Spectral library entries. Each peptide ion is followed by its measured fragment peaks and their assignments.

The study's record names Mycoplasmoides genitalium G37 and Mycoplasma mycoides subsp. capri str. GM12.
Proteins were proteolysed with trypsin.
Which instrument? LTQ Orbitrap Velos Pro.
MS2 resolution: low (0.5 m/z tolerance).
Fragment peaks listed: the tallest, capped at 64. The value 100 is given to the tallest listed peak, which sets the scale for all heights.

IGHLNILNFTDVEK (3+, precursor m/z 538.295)
• 311.0;8
• 324.8;4
• 358.9;13
• 367.5;41
• 369.8;5
• 373.0;17
• 381.4;36 b(7)++
• 416.1;4
• 418.2;3
• 421.4;5 b(4)
• 424.3;5
• 426.7;14 y(7)++
• 427.3;8
• 429.9;11
• 438.3;9 b(8)++
• 441.1;3
• 455.6;4
• 474.9;6
• 483.4;6 y(8)++
• 490.3;12 y(4)
• 498.2;6
• 502.5;6
• 503.3;4
• 504.0;4
• 512.0;23 b(9)++
• 512.9;3
• 518.5;4
• 520.4;4
• 526.7;6
• 527.3;17
• 528.7;3
• 554.0;3
• 562.7;3
• 591.4;43 y(5)
• 597.6;3
• 608.5;4
• 620.7;4
• 631.2;7
• 632.4;4
• 643.0;3
• 648.5;51 b(6)
• 649.5;18 b(6) 13C
• 650.6;4
• 661.3;5
• 692.7;3
• 734.2;12 b(13)++
• 738.6;41 y(6)
• 740.6;3
• 742.5;5
• 743.3;3
• 761.6;23 b(7)
• 762.6;14 b(7) 13C
• 770.9;5
• 834.6;9
• 835.6;18 y(7)-NH3
• 836.6;7 y(7)-NH3 13C
• 852.6;100 y(7)
• 853.6;47 y(7) 13C
• 854.7;7
• 875.8;10 b(8)
• 876.7;5 b(8) 13C
• 909.9;3
• 948.8;3
• 965.7;3 y(8)
Probability: 99%

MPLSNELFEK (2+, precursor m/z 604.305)
• 342.1;7
• 342.2;9 b(3)
• 342.3;5
• 423.2;3
• 423.3;3 y(3)
• 536.3;4 y(4)
• 539.0;2 y(9)++
• 586.3;6
• 587.3;4
• 592.7;3
• 638.3;3
• 665.3;2
• 665.4;3 y(5)
• 672.3;2 b(6)
• 688.3;3
• 688.4;3
• 746.3;2
• 767.3;5 b(7)-H2O
• 767.4;2
• 767.5;3
• 779.3;2
• 779.3;7
• 779.4;9 y(6)
• 779.5;5
• 851.5;3
• 866.3;8
• 866.4;22
• 866.4;30 y(7)
• 866.5;23
• 866.6;11
• 867.7;3
• 979.3;4
• 979.4;8
• 979.5;22
• 979.6;22
• 979.7;22 y(8)
• 979.8;6
• 998.6;2
• 1058.5;4 y(9)-H2O
• 1061.5;4 b(9)
• 1061.6;3
• 1061.7;3
• 1071.5;6
• 1076.4;40
• 1076.4;7
• 1076.5;100 y(9)
• 1076.6;27
• 1076.7;80
• 1076.8;3
• 1076.9;26
• 1137.5;4
• 1171.7;7
• 1184.2;5
• 1187.7;4
• 1188.5;6
• 1189.7;8
• 1189.8;5
• 1468.7;4
• 1468.9;3
• 1532.9;8
• 1581.7;6
• 1581.9;12
• 1582.0;10
• 1957.7;5
Probability: 99%